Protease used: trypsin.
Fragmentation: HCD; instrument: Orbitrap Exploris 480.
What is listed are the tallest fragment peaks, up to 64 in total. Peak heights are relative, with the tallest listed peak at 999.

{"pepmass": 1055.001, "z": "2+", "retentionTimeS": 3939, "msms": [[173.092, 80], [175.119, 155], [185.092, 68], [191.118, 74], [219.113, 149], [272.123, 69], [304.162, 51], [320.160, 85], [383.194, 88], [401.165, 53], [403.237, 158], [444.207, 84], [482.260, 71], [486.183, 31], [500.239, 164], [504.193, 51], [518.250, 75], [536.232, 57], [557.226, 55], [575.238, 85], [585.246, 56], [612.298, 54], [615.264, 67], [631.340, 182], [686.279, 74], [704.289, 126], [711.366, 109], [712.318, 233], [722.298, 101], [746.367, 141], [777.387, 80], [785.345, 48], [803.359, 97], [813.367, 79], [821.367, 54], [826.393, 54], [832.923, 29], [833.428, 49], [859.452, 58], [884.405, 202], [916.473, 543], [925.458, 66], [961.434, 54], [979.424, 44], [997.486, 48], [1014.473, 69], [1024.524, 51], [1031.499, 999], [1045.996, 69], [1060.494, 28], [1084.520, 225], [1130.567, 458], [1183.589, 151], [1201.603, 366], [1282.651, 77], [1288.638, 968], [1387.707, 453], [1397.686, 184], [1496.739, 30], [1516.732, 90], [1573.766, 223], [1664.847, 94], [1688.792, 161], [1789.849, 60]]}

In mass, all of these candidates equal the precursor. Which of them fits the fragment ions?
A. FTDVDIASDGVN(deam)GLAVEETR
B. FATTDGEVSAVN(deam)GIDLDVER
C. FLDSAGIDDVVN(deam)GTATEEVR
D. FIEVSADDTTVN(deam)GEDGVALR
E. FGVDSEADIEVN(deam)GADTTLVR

B

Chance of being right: 0.99
Peak assignments: 173.092: internal AT, 175.119: y1, 191.118: a2, 219.113: b2, 272.123: internal VN(deam)G, 304.162: y2, 320.160: b3, 401.165: internal DGEV, 536.232: b5, 631.340: y5, 704.289: b7-H2O, 722.298: b7, 746.367: y6, 803.359: b8-H2O, 821.367: b8, 859.452: y7, 916.473: y8, 961.434: b10-H2O, 1014.473: y9-NH3, 1031.499: y9, 1045.996: p-H2O²⁺, 1060.494: b11-H2O, 1130.567: y10, 1183.589: y11-H2O, 1201.603: y11, 1288.638: y12, 1387.707: y13, 1573.766: y15, 1688.792: y16, 1789.849: y17